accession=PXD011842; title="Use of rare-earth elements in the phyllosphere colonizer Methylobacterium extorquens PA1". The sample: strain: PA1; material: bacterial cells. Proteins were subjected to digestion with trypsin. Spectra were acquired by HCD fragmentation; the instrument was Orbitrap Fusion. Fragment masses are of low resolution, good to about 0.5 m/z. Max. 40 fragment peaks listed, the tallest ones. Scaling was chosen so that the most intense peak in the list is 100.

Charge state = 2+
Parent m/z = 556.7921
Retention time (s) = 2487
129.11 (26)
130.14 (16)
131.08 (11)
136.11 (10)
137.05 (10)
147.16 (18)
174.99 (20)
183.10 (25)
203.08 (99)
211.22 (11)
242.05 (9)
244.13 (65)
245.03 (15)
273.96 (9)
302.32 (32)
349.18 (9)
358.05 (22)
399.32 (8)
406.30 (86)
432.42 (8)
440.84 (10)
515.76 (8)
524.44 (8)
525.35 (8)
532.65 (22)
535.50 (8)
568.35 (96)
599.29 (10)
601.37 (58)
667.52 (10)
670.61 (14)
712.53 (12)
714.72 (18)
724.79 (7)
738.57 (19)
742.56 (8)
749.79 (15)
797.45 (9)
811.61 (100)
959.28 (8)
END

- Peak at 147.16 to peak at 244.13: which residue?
  The step is 96.97; proline (P) has residue mass 97.05 and matches it.

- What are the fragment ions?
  [(129.11, "y1-H2O"), (147.16, "y1"), (174.99, "a2"), (203.08, "b2"), (244.13, "y2"), (302.32, "b3"), (358.05, "y7++"), (399.32, "b4"), (406.30, "y8++"), (601.37, "y6"), (811.61, "y8")]

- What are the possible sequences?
  MAVPIAGNDPK (prob. 0.99)

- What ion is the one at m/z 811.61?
  The ion observed at m/z 811.61 is y8. It represents the last 8 residues (PIAGNDPK), charge 1+.

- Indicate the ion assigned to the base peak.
  m/z 811.61 is due to y8, that is, the last 8 residues (PIAGNDPK), charge 1+.